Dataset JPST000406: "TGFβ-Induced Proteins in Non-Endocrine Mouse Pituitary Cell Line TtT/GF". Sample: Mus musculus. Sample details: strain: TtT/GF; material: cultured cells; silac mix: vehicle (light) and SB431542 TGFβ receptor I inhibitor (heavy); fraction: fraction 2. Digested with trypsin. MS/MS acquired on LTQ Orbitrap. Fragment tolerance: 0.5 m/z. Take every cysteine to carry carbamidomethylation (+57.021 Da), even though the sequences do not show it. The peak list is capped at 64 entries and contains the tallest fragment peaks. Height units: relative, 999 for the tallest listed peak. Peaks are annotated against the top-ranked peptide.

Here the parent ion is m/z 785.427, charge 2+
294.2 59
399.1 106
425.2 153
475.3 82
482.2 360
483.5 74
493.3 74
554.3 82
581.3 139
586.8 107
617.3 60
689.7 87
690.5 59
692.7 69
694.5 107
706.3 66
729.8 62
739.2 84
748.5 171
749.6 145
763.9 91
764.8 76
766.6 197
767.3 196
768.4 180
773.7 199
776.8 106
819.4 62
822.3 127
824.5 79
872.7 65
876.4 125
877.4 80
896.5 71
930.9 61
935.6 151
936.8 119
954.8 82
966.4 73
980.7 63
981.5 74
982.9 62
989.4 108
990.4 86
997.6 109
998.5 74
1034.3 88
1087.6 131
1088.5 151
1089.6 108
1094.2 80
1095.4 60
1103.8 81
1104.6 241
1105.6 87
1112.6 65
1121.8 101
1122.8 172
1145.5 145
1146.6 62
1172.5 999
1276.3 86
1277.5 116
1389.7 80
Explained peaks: [(294.2, "y2 +LR[Label:13C(6)]"), (425.2, "y3 +M"), (482.2, "y4 +G"), (581.3, "y5 +V"), (694.5, "y6 +L"), (935.6, "y8 +LQ"), (876.4, "b8"), (989.4, "b9 +L"), (1088.5, "b10 +V"), (1145.5, "b11 +G"), (1389.7, "b13 +ML"), (1104.6, "y10-NH3"), (617.3, "b6-H2O"), (877.4, "b8 M+1"), (990.4, "b9 M+1"), (1089.6, "b10 M+1"), (1105.6, "y10-NH3 M+1"), (1146.6, "b11 M+1")]
Candidates, best first:
1) DGEFSVLQLVGMLR[Label:13C(6)]: firm
Modified residues: a heavy SILAC label on R14
Theoretical neutral mass: 1568.8328 Da
Explained intensity: 30%
Cleavages seen: 7 of 13
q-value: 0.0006
Order not fixed by the main ion series: D1-V6, L7-Q8